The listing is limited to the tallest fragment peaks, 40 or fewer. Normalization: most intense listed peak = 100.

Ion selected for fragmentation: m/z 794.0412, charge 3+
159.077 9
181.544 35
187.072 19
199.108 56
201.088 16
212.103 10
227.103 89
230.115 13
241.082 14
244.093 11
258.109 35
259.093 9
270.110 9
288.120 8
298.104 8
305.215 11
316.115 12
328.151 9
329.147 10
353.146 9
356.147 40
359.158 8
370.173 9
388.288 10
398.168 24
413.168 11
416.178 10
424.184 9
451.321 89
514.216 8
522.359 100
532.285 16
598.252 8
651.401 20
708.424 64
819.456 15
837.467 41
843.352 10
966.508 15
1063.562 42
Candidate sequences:
#1 AGEASAESTGAADGAAPEEGEAK[TMTpro] [0.90]
Modified residues: a TMTpro tag on K23 | Error: +0.8 ppm | Cleavages seen: 10 of 22 | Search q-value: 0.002 | Protein: Brain acid soluble protein 1 (Basp1, Q91XV3) | Location: 124-146 | Species: Mus musculus | Measured neutral mass: 2379.102 Da
Explained peaks:
  522.359 y2+
  227.103 internal PE
  451.321 y1+
  708.424 y4+
  199.108 internal PE-CO
  1063.562 y7+
  837.467 y5+
  356.147 internal PEE
  258.109 b3+
  398.168 b5-H2O+
  651.401 y3+
  187.072 internal GE
  532.285 y7++
  201.088 internal EA
  966.508 y6+
  819.456 y5-H2O+
  241.082 internal EE-H2O
  230.115 a3+
  316.115 internal EEG
  305.215 intact tag
  244.093 internal ADG
  413.168 internal PEEG
  843.352 b10-H2O+
  329.147 b4+
  416.178 b5+
  159.077 internal AS
  259.093 internal EE
  270.110 internal EAS-H2O
  298.104 internal EEG-H2O
  598.252 b7-H2O+
  359.158 internal EASA
  288.120 internal EAS

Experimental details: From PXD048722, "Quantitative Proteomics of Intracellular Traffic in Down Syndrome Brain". The specimen is from Mus musculus. Sample conditions: strain: Ts65Dn x B6C3F1 offspring; material: cerebral cortex synaptic fraction; extract: Triton-insoluble synaptic fraction. Protein cleavage by trypsin. Mass spectrometer used: Orbitrap Fusion.